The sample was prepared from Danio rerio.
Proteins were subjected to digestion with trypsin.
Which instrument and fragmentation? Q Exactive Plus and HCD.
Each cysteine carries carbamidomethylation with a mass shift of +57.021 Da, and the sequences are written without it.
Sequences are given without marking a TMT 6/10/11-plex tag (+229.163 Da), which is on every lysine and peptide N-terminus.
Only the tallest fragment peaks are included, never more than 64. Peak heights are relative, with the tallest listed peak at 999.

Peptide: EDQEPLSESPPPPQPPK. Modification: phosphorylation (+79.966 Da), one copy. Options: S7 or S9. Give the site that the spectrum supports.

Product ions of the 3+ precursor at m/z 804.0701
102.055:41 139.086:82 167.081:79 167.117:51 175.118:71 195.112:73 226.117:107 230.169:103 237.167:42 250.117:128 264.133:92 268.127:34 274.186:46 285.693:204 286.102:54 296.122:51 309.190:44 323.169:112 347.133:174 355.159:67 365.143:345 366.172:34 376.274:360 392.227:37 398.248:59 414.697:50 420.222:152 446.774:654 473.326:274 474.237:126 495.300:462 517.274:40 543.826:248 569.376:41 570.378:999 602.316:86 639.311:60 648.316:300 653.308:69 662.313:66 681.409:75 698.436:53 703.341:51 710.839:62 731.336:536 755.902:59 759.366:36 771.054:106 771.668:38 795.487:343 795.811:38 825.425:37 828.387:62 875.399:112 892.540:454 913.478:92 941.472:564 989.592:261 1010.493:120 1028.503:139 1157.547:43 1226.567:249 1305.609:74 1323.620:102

The site of modification is S9; the peptide is EDQEPLSES(+79.97)PPPPQPPK. Checked against b7 at 1028.503 and b8 at 1157.547: S9 fits, no fit for S7.

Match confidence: very strong
Explained peaks: 570.378 y3 | 446.774 y6^2 | 941.472 b6 | 731.336 b4 | 495.300 y7^2 | 892.540 y6 | 376.274 y1 | 795.487 y5 | 473.326 y2 | 989.592 y7 | 1226.567 b9-98 | 543.826 y8^2 | 285.693 y3^2 | 420.222 internal PPPQ | 1028.503 b7 | 474.237 b2 | 1010.493 b7-18 | 323.169 internal PPQ | 226.117 internal PQ | 230.169 tag ion | 1323.620 b10-98 | 913.478 a6 | 681.409 y4-17 | 195.112 internal PP | 355.159 internal QEP | 828.387 b5 | 398.248 y5^2 | 698.436 y4 | 703.341 a4 | 167.117 internal PP-28 | 1157.547 b8 | 237.167 y2^2 | 102.055 E immonium | 517.274 internal PPPPQ